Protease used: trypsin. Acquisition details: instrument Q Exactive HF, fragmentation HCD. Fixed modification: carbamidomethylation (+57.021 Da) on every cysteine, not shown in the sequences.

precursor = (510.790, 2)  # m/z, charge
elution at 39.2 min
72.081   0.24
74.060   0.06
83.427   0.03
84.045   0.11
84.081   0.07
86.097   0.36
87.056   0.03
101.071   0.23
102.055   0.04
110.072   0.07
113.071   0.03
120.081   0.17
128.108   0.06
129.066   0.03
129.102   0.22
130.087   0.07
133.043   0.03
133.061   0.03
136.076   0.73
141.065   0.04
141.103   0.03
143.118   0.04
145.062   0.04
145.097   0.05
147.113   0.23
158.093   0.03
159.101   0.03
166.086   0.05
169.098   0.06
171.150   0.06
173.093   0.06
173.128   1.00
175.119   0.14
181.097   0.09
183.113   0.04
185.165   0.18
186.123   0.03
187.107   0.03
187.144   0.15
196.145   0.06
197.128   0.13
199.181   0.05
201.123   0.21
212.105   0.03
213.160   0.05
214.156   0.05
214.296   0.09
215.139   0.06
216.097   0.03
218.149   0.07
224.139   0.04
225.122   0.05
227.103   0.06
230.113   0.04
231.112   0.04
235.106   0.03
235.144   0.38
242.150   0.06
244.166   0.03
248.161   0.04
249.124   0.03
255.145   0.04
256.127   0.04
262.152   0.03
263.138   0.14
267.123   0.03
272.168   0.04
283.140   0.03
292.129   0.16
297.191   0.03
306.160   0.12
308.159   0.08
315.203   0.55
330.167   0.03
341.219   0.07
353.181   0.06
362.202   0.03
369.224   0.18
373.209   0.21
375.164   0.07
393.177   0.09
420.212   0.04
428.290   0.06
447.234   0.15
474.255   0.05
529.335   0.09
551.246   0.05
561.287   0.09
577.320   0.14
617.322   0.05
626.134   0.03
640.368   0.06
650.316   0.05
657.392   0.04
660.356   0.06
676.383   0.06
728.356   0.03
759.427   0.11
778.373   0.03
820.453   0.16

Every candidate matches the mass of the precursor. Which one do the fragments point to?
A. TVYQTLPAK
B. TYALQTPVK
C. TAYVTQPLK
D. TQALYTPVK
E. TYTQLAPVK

Option A. b and y ion matches: 8 for A, 1 for B, 2 for C, 2 for D and 1 for E.

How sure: 0.99
Matched peaks: 72.081 Imm-V | 74.060 a1 | 84.045 Imm-Q-NH3 | 84.081 Imm-K-NH3 | 86.097 Imm-L/I | 101.071 Imm-Q | 129.102 y1-H2O | 130.087 y1-NH3 | 136.076 Imm-Y | 147.113 y1 | 173.128 a2 | 183.113 b2-H2O | 201.123 b2 | 218.149 y2 | 297.191 y3-H2O | 315.203 y3 | 375.164 int YQT-H2O | 393.177 int YQT | 428.290 y4 | 529.335 y5 | 640.368 y6-NH3 | 657.392 y6 | 820.453 y7